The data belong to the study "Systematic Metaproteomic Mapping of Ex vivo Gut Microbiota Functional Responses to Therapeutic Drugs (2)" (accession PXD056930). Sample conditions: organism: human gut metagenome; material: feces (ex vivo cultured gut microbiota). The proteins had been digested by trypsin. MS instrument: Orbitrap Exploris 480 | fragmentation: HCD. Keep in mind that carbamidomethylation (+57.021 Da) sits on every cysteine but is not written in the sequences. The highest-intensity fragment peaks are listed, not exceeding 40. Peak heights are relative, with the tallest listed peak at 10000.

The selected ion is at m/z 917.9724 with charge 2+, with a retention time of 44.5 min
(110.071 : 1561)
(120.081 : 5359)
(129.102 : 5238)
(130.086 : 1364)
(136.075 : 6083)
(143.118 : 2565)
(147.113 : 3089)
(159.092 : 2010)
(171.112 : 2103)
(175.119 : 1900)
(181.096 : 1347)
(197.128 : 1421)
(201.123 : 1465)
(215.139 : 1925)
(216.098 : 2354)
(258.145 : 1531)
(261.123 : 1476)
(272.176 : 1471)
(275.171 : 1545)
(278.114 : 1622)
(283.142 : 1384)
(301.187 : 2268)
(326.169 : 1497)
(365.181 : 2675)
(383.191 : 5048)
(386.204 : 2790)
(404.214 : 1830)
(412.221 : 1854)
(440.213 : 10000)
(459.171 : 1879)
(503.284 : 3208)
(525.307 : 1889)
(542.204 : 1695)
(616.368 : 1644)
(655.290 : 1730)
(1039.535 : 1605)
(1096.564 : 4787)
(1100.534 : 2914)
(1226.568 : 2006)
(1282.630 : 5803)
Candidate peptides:
#1 (pyro)-QITGGIGEGPYYIVEQK: 0.90
PTMs: cyclisation to pyroglutamate on the N-terminus
Formula: C84H127N19O27
Calculated mass: 1833.9149 Da
Precursor error: +8.4 ppm
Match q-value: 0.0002
Residues the ladder does not order: Q1-T3, G7-E8, P10-Y12
Fragment assignments:
129.10  y1-H2O
130.09  y1-NH3
136.08  immonium Y
143.12  int(GI-CO)
147.11  y1
171.11  int(GI)
197.13  a2
215.14  int(IT)
216.10  int(TGG)
258.15  y2-NH3
261.12  int(PY)
275.17  y2
326.17  b3
365.18  b4-H2O
383.19  b4
386.20  y3-H2O
404.21  y3
412.22  a5
440.21  b5
503.28  y4
616.37  y5
1039.54  y8
1096.56  y9
1282.63  y11